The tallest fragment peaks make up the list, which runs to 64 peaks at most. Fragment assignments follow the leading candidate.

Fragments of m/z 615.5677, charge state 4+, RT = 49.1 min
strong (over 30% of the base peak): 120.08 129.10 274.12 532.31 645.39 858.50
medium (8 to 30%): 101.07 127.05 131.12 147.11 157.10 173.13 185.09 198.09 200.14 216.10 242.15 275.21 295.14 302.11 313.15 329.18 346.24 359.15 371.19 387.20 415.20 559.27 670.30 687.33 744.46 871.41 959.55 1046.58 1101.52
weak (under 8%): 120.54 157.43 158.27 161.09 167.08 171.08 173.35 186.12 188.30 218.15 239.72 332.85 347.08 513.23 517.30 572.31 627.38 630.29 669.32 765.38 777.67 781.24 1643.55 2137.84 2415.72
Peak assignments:
y1 147.11
y2 275.21
y3 346.24
y5 532.31
y6 645.39
y7 744.46
y8 858.50
y9 959.55
y10 1046.58
b3 302.11
b4 415.20
b6 630.29
b10 1101.52
y1-18 129.10
y6-18 627.38
a2 127.05
a3 274.12
a4 387.20
int PS-28 157.10
int PS-18 167.08
int PS 185.09
int QS-18 198.09
int AK 200.14
int QS 216.10
int IQ 242.15
int PSQ-18 295.14
int PSQ 313.15
int IQS 329.18
int KDD 359.15
int LGEA 371.19
imm(Q) 101.07
imm(F) 120.08
Likeliest peptide: N[Ammonia-loss]GFIQSLKDDPSQSTNVLGEAKK (0.70); or anything else (0.30)
Neutral mass: 2458.242 Da

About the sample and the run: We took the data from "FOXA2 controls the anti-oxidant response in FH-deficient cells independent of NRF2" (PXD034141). Organism(s): Mus musculus. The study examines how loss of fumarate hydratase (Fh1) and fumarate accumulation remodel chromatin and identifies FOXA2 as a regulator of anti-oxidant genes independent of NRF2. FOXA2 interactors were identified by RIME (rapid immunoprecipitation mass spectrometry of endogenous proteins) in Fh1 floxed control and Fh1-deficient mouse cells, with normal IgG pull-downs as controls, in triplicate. Conditions of this sample: strain: Fh1fl/fl cell line; material: cells; genotype: wild type (Fh1 floxed); treatment: normal IgG pull-down; time: 48 hours culture; extract: RIME immunoprecipitation, on-bead tryptic digest. The protease here was trypsin. The fragmentation method was HCD, and the measurements were made on Q Exactive HF.